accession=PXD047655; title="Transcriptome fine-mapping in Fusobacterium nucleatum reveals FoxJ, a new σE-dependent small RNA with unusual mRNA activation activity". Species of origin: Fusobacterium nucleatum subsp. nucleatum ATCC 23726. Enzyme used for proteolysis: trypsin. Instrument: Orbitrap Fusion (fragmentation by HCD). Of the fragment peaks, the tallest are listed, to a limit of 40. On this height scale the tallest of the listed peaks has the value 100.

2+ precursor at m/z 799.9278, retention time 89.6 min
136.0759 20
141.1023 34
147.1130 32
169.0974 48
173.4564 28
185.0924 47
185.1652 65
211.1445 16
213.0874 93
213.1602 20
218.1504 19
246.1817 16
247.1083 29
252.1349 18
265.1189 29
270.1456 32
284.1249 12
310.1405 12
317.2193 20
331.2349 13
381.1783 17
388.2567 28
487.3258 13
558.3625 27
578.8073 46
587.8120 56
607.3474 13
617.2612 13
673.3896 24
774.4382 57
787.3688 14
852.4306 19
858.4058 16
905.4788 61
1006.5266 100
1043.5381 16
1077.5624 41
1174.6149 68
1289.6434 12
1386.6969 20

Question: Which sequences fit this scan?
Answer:
1. IVPDPATMTDAVAAVK, 99%

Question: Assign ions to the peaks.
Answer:
141.1023  internal PA-CO
147.1130  y1
169.0974  internal PA
185.0924  internal PD-CO
185.1652  a2
213.0874  internal PD
213.1602  b2
246.1817  y2
252.1349  internal PAT-H2O
270.1456  internal PAT
284.1249  internal DPA
310.1405  internal PDP
317.2193  y3
381.1783  internal PDPA
388.2567  y4
487.3258  y5
558.3625  y6
578.8073  y12-H2O 2+
587.8120  y12 2+
617.2612  internal PATMTD
673.3896  y7
774.4382  y8
905.4788  y9
1006.5266  y10
1077.5624  y11
1174.6149  y12
1289.6434  y13
1386.6969  y14